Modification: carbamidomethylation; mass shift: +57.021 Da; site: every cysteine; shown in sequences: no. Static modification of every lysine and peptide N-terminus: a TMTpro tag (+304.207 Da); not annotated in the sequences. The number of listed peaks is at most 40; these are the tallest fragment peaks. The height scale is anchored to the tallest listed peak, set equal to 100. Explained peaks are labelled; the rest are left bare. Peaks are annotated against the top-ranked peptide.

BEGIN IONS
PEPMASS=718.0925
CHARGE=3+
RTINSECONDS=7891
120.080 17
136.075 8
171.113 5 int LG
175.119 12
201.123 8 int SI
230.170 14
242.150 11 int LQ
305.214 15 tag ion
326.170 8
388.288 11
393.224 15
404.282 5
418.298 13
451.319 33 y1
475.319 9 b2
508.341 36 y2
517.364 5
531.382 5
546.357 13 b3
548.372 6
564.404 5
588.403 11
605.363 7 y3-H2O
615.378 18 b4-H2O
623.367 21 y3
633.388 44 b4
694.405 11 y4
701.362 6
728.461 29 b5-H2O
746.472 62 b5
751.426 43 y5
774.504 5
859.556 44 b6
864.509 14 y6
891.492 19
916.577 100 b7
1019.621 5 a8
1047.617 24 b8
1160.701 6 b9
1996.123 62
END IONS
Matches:
#1 GIASILGMLQLGADGK (0.98)
Molecular formula: C83[13C]14H168N20[15N]4O27S
Calculated monoisotopic mass: 2151.2583 Da
Precursor mass error: -1.2 ppm
Share of listed intensity explained: 71%
Cleavages seen: 14 of 15
Protein match: Glia-derived nexin (Serpine2, Q07235)
Species: Mus musculus
Specificity: one end was not made by the enzyme
Order not shown by the fragments: G1-I2

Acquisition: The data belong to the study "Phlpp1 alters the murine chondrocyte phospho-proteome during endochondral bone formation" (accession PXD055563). Biological source: Mus musculus. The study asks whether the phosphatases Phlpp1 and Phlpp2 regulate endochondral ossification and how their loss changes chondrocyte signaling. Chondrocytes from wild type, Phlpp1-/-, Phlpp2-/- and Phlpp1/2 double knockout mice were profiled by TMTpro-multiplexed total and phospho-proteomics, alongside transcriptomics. Sample details: material: chondrocytes; extract: total protein (unenriched); fraction: 06. The protease used was trypsin. The measurements were made on Orbitrap Fusion Lumos.